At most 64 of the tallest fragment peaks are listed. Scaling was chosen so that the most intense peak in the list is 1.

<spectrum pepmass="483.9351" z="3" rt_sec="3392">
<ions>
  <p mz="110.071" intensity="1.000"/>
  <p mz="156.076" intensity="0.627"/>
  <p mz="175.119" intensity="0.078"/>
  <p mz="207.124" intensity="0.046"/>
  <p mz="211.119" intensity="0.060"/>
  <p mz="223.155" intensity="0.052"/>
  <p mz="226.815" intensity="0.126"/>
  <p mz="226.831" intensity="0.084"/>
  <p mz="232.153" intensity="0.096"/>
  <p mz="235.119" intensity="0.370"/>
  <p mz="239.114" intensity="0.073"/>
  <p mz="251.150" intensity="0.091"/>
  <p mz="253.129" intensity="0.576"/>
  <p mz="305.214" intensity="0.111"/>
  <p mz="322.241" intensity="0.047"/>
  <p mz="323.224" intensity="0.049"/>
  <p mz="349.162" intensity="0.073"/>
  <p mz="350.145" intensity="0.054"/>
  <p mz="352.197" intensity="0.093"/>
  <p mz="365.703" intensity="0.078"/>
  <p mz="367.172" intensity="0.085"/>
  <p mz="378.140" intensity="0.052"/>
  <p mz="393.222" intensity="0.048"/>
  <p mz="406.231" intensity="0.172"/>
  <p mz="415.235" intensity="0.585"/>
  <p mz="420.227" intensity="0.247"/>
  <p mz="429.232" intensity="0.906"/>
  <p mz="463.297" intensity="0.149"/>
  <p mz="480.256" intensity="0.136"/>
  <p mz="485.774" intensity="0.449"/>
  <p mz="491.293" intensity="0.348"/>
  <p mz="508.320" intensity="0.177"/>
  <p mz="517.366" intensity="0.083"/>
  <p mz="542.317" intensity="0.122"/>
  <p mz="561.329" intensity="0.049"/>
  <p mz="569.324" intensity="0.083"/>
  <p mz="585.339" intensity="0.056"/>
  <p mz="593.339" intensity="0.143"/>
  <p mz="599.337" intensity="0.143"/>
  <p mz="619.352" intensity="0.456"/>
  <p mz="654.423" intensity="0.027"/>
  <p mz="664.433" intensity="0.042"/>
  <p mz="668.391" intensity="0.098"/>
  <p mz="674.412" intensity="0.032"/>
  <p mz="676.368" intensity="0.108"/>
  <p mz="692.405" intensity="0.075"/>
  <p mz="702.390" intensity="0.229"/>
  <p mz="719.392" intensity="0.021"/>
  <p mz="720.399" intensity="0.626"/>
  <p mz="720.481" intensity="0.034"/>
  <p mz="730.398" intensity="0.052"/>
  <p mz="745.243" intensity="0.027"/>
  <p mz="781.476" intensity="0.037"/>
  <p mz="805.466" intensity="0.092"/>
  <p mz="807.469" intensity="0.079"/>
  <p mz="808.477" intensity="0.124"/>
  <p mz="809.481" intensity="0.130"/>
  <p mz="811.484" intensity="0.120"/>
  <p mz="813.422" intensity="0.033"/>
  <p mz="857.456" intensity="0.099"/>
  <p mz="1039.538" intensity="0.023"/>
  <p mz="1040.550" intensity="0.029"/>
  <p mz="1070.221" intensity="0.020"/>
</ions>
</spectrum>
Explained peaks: {"y1": 156.076, "y2": 253.129, "y3": 367.172, "y4": 480.256, "y5": 593.339, "y6": 730.398, "y6++": 365.703, "b1": 491.293, "b2": 619.352, "b3": 720.399, "b4": 857.456, "b4++": 429.232, "b5++": 485.774, "b6++": 542.317, "b7++": 599.337, "y2-H2O": 235.119, "y3-H2O": 349.162, "y3-NH3": 350.145, "b3-H2O": 702.390, "b4-H2O++": 420.227, "a1": 463.297, "a3": 692.405, "int TH-CO": 211.119, "int HL-CO": 223.155, "int TH": 239.114, "int HL": 251.150, "int THL": 352.197, "H immonium": 110.071, "intact tag": 305.214}
Proposed peptide: [+304.2071]-WQTHLINPH (confidence 0.99)
Mods: a TMTpro tag on the N-terminus
Molecular formula: C61[13C]7H101N17[15N]2O16
Calculated monoisotopic mass: 1448.7849 Da
Share of listed intensity explained: 72%
Cleavages seen: 8 of 8
Peptide ends: one end was not made by the enzyme

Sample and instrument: For digestion, trypsin was used. Measurements were performed with Orbitrap Fusion Lumos as the instrument.